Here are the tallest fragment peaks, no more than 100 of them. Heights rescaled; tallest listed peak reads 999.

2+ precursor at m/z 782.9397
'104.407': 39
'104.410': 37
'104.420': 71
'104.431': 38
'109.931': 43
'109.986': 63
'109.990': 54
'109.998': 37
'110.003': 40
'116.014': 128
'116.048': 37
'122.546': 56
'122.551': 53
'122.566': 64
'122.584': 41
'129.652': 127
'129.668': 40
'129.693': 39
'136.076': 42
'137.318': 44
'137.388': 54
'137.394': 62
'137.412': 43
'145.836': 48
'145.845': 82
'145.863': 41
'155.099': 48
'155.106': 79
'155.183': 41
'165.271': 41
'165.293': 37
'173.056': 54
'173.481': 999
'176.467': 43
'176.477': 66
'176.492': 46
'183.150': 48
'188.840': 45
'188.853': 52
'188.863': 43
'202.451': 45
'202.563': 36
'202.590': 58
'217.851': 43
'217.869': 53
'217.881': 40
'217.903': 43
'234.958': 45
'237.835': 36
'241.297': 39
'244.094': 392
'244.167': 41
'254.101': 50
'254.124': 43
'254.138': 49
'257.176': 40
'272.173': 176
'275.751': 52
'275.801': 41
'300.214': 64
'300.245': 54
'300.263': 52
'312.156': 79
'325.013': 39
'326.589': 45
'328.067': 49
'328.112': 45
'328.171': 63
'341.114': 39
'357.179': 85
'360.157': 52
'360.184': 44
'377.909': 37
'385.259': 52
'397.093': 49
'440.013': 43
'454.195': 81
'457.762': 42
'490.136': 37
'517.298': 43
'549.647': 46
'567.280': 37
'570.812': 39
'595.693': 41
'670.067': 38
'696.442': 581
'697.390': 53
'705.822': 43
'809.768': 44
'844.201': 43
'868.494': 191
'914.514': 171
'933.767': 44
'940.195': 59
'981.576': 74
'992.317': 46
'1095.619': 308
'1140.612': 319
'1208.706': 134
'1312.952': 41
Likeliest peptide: DGALLNLGDPTLIPR
Assignment confidence: 0.99
Other contenders: none in contention
Molecular formula: C69H117N19O22
Intensity explained: 27%
Backbone bonds with an ion: 9 of 14
Protein match: Membrane protein, putative (DVU_2485, Q728W7)
Residues: 171-185
Protein's organism: Nitratidesulfovibrio vulgaris
Precursor neutral mass: 1563.865 Da
Stretches of unproven order: D1-G2, G8-D9, P10-L12, P14-R15
Explained peaks: 696.442: y6+; 244.094: b3+; 1095.619: y10+; 868.494: y8+; 272.173: y2+; 1208.706: y11+; 357.179: b4+; 981.576: y9+; 173.056: b2+; 697.390: b7+; 385.259: y3+; 567.280: b6-NH3+

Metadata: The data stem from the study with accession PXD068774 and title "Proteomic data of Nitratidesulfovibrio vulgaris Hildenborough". The sample under study is from Nitratidesulfovibrio vulgaris str. Hildenborough. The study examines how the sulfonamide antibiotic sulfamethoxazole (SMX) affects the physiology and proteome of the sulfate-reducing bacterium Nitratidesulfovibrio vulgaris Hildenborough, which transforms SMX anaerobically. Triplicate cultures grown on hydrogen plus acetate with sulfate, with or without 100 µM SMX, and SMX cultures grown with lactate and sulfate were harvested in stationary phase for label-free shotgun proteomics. Proteins were digested with trypsin. Spectra from Orbitrap Fusion, fragmentation method HCD.